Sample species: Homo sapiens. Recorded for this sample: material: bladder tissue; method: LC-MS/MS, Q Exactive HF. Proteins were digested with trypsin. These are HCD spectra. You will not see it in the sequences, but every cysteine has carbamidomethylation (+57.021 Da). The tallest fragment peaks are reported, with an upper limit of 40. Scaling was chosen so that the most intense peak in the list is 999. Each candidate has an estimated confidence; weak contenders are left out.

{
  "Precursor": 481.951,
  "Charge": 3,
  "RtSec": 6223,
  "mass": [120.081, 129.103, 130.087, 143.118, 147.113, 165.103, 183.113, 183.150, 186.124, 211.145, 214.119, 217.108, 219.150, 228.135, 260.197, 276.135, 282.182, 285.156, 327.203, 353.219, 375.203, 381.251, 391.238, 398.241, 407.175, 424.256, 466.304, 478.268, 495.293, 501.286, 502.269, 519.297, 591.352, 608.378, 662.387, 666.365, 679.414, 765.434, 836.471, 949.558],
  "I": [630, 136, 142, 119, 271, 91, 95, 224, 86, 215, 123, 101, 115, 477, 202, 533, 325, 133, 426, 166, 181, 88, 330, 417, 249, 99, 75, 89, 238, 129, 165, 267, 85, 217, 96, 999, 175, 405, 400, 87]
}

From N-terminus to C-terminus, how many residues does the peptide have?
Number of residues: 13.

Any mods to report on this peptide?
None to report.

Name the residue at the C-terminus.
K, that is, lysine.

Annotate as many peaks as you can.
mz,ion
147.113,y1
260.197,y2
391.238,y3
519.297,y4
666.365,y5
765.434,y6
836.471,y7
949.558,y8
228.135,b2
327.203,b3
398.241,b4
495.293,b5
608.378,b6
679.414,b7
129.103,y1-H2O
130.087,y1-NH3
501.286,y4-H2O
502.269,y4-NH3
478.268,b5-NH3
591.352,b6-NH3
662.387,b7-NH3
183.150,internal PL-CO
186.124,internal NV-CO
211.145,internal PL
214.119,internal NV
276.135,internal FQ
282.182,internal APL
285.156,internal NVA
353.219,internal APLA
375.203,internal VFQ
381.251,internal VAPL
407.175,internal FQM
120.081,imm(F)

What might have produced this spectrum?
LNVAPLAVFQMLK
Assignment confidence: confident, 99%

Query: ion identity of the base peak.
m/z 666.365 corresponds to y5, i.e. the last 5 residues (FQMLK), charge 1+.

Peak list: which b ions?
b2, b3, b4, b5, b6 and b7.

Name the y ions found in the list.
y1, y2, y3, y4, y5, y6, y7 and y8.